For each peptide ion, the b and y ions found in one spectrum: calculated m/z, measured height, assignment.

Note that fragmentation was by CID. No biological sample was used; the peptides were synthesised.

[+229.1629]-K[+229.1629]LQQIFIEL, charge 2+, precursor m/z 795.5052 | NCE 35
478.818/200 <b4(2+)>
521.297/90 <y4>
535.360/400 <b5(2+)>
587.428/30 <b1>
608.895/930 <b6(2+)>
665.437/520 <b7(2+)>
700.512/20 <b2>
729.958/1000 <b8(2+)>
828.571/30 <b3>
956.629/40 <b4>
1069.713/70 <b5>
1216.782/40 <b6>
1329.866/20 <b7>

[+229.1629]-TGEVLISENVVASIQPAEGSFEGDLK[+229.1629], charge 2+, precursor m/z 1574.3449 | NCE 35
489.360/210 <y2>
517.282/140 <b3>
604.387/20 <y3>
616.350/150 <b4>
661.408/130 <y4>
729.434/260 <b5>
790.451/50 <y5>
842.518/260 <b6>
929.551/130 <b7>
937.519/50 <y6>
938.996/30 <y16(2+)>
1024.551/50 <y7>
1058.593/150 <b8>
1081.573/280 <y8>
1172.636/260 <b9>
1210.131/10 <y21(2+)>
1210.615/100 <y9>
1271.704/340 <b10>
1281.652/60 <y10>
1316.208/60 <y23(2+)>
1370.773/400 <b11>
1378.705/1000 <y11>
1380.729/70 <y24(2+)>
1441.810/330 <b12>
1506.764/150 <y12>
1528.842/130 <b13>
1619.848/90 <y13>
1641.926/90 <b14>
1706.880/260 <y14>
1769.985/540 <b15>
1777.917/360 <y15>
1876.985/190 <y16>
1938.074/40 <b17>
1976.054/50 <y17>

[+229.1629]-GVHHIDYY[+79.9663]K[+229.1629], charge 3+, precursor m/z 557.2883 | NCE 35
262.163/20 <b3(2+)>
287.192/20 <b1>
330.693/950 <b4(2+)>
376.276/170 <y1>
386.260/100 <b2>
387.235/530 <b5(2+)>
391.688/120 <y3(2+)>
444.748/1000 <b6(2+)>
449.201/60 <y4(2+)>
505.743/140 <y5(2+)>
523.319/850 <b3>
526.280/190 <b7(2+)>
574.273/300 <y6(2+)>
619.305/170 <y2>
642.802/20 <y7(2+)>
647.795/60 <b8(2+)>
660.378/220 <b4>
773.462/40 <b5>
782.369/590 <y3>
888.489/50 <b6>
897.396/780 <y4>
1010.480/110 <y5>

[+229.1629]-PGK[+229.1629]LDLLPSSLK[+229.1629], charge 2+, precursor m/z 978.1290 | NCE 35
376.276/150 <y1>
384.244/10 <b2>
489.360/60 <y2>
541.852/30 <b6(2+)>
576.392/90 <y3>
598.394/40 <b7(2+)>
663.424/30 <y4>
690.437/10 <b9(2+)>
733.953/20 <b10(2+)>
741.502/190 <b3>
760.477/1000 <y5>
786.510/20 <y10(2+)>
790.495/30 <b11(2+)>
815.021/10 <y11(2+)>
854.586/150 <b4>
873.561/180 <y6>
986.645/490 <y7>
1082.697/260 <b6>
1101.672/150 <y8>
1195.781/650 <b7>
1214.756/150 <y9>
1379.866/50 <b9>
1466.898/60 <b10>
1572.014/10 <y10>
1579.982/120 <b11>
1629.035/30 <y11>

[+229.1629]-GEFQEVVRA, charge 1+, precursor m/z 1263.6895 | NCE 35
416.234/100 <b2>
444.293/110 <y4>
563.303/120 <b3>
573.336/30 <y5>
691.361/340 <b4>
701.394/40 <y6>
820.404/1000 <b5>
848.462/850 <y7>
919.472/950 <b6>
977.505/50 <y8>
1018.541/740 <b7>
1174.642/620 <b8>

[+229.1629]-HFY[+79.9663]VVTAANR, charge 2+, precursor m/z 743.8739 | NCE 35
289.162/90 <y2>
316.180/20 <y6(2+)>
360.199/240 <y3>
365.714/30 <y7(2+)>
367.229/460 <b1>
431.236/350 <y4>
478.236/130 <b5(2+)>
487.229/80 <y8(2+)>
514.298/340 <b2>
528.759/70 <b6(2+)>
532.284/390 <y5>
560.763/80 <y9(2+)>
564.278/20 <b7(2+)>
599.797/90 <b8(2+)>
631.352/300 <y6>
656.818/240 <b9(2+)>
730.421/850 <y7>
757.327/360 <b3>
856.396/290 <b4>
955.464/530 <b5>
973.450/400 <y8>
1056.512/90 <b6>
1120.519/1000 <y9>
1127.549/180 <b7>
1198.586/180 <b8>
1312.629/320 <b9>

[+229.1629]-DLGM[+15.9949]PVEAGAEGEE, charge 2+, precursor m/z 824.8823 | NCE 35
334.124/30 <y3>
345.197/190 <b1>
458.281/50 <b2>
463.167/60 <y4>
515.303/70 <b3>
534.204/30 <y5>
591.226/120 <y6>
662.338/870 <b4>
759.391/20 <b5>
791.305/460 <y8>
858.459/510 <b6>
987.502/1000 <b7>
1058.539/300 <b8>
1115.560/70 <b9>
1134.462/20 <y11>
1186.598/180 <b10>
1191.483/40 <y12>
1304.568/100 <y13>
1315.640/150 <b11>
1372.662/30 <b12>